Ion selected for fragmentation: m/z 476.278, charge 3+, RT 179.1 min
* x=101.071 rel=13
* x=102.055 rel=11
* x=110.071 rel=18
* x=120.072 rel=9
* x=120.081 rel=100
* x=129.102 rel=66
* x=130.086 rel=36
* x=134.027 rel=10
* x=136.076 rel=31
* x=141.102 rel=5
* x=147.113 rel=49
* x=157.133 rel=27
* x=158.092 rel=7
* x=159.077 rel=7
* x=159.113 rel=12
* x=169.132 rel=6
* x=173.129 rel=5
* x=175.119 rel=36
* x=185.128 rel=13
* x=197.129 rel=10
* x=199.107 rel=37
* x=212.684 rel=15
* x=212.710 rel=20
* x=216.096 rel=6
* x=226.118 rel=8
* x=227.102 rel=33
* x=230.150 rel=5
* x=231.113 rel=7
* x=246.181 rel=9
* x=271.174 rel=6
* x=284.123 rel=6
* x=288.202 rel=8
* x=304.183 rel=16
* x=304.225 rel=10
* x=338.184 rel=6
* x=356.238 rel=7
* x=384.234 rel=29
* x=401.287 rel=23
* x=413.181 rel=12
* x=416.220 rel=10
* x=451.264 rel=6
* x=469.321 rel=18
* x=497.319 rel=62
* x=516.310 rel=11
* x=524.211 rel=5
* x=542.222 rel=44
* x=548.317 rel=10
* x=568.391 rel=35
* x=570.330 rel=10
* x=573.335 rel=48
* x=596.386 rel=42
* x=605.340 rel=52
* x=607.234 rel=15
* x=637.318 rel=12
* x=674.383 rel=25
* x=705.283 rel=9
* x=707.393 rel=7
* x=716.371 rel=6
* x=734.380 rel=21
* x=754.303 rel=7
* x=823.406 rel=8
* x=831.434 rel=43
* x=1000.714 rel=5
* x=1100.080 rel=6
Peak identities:
101.071	immonium Q
102.055	immonium E
136.076	immonium Y
158.092	y1-NH3
175.119	y1
284.123	int. PEG
338.184	y2
356.238	a3
384.234	b3
416.220	y7^2+
451.264	y3
469.321	a4
497.319	b4
548.317	y4
568.391	a5
596.386	b5
605.340	y5
716.371	y6-H2O
734.380	y6
831.434	y7
Top candidate: RQVLVPEGPLYR, probability 99%
Mods: none
Theoretical neutral mass: 1425.8092 Da
Share of listed intensity explained: 36%
Bonds covered: 9 of 11
Taxon: Callithrix jacchus
Observed mass: 1425.812 Da
Specificity: one end was not made by the enzyme
Residues whose order the peaks leave open: R1-V3

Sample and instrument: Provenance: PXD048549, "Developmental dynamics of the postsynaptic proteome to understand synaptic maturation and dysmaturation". Species in the dataset: Callithrix jacchus and Mus musculus. enzyme=trypsin. Run on Q Exactive HF-X, fragmented with HCD.